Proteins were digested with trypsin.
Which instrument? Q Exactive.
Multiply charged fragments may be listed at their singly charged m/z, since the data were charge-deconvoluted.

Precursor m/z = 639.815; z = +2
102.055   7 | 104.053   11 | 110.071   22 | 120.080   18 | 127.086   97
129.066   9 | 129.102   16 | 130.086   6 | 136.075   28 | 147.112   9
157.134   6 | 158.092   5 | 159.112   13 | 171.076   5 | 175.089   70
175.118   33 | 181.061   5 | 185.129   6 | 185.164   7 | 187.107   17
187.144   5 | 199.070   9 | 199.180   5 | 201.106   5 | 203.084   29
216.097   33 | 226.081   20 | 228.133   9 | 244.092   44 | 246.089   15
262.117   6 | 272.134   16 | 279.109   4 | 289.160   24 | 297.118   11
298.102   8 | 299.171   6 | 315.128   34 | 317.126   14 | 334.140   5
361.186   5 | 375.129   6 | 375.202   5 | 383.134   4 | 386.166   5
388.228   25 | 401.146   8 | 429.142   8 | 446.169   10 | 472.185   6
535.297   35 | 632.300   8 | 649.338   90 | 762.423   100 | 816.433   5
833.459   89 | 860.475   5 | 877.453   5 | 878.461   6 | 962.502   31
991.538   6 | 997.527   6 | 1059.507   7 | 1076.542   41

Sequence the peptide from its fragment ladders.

Precursor neutral mass is 1277.615 Da (m/z 639.815, charge state 2+).

y ladder, read from the C-terminal end, beginning with water plus a proton (19.018):
y1 175.118: +156.100 = R
y2 289.160: +114.042 = N
y3 388.228: +99.068 = V
y4 535.297: +147.069 = F
y5 649.338: +114.041 = N
y6 762.423: +113.085 = L/I
y7 833.459: +71.036 = A
y8 962.502: +129.043 = E
y9 1076.542: +114.040 = N
Gap between the last y ion and the whole peptide (MH+): 202.08 = tentatively A + M, or T + T, order unknown

From a start of one proton (1.007), the b ions read from the N-terminal end:
b2 203.084: +202.077 = tentatively A + M, or D + S, or T + T, order unknown
b3 317.126: +114.042 = N
b4 446.169: +129.043 = E

Putting the steps together: [202.077]NEALNFVNR. This is not a full sequence. L stands for leucine or isoleucine, which have the same mass.

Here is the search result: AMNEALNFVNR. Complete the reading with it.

Gap 202.077 -> AM (202.078)
The peptide's calculated mass is 1277.619 Da.

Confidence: high
Labelled peaks:
175.118 → y1
289.160 → y2
388.228 → y3
535.297 → y4
649.338 → y5
762.423 → y6
833.459 → y7
962.502 → y8
1076.542 → y9
203.084 → b2
317.126 → b3
446.169 → b4
158.092 → y1-NH3
272.134 → y2-NH3
816.433 → y7-NH3
1059.507 → y9-NH3
429.142 → b4-NH3
175.089 → a2
157.134 → internal AL-CO
185.129 → internal AL
216.097 → internal NE-CO
226.081 → internal NE-H2O
228.133 → internal LN
244.092 → internal NE
246.089 → internal MN
262.117 → internal NF
297.118 → internal NEA-H2O
299.171 → internal ALN
315.128 → internal NEA
361.186 → internal NFV
375.129 → internal MNE
375.202 → internal LNF
102.055 → imm(E)
104.053 → imm(M)
120.080 → imm(F)